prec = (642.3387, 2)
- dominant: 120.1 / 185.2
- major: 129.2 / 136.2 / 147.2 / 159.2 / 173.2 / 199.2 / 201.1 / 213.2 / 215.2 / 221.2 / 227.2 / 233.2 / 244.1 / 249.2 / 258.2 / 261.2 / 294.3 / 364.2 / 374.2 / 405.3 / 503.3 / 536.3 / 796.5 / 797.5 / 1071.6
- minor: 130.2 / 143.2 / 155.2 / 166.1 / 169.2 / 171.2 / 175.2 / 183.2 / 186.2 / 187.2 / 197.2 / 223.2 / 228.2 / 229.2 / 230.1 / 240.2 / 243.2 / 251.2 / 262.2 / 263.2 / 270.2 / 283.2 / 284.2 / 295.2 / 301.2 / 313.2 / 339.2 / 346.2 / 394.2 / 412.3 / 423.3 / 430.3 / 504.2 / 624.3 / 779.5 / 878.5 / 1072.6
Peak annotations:
* 147.2 = y1
* 294.3 = y2
* 423.3 = y3
* 536.3 = y4
* 796.5 = y6
* 1071.6 = y9
* 213.2 = b2
* 270.2 = b3
* 129.2 = y1-H2O
* 405.3 = y3-H2O
* 779.5 = y6-NH3
* 339.2 = b4-H2O
* 185.2 = a2
* 120.1 = F immonium
* 136.2 = Y immonium
* 797.5 = y6 iso1
* 1072.6 = y9 iso1
Best hit: VLGSMPYIEFK
Match confidence: 99%
Chemical formula: C61H94N12O16S | Calculated mass: 1282.6631 Da | Backbone bonds with an ion: 7 of 10 | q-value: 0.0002 | From protein: Translocation protein SEC63 homolog (412505, A0A7M7R7T9) | Species: Apis mellifera

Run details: organism=Apis mellifera. Hemolymph hemocytes pelleted, washed with EDTA-DPBS or EDTA-ABC, cell-surface shaving with trypsin 1 h at 37°C, supernatant further digested 16 h, Omix tip cleanup; nano LC (uPAC column) on Orbitrap Exploris 240, 60 min DDA shotgun. The proteins had been digested by trypsin. The instrument in this experiment was Orbitrap Exploris 240; ions were fragmented by HCD. Expect fragment mass errors of up to 0.5 m/z.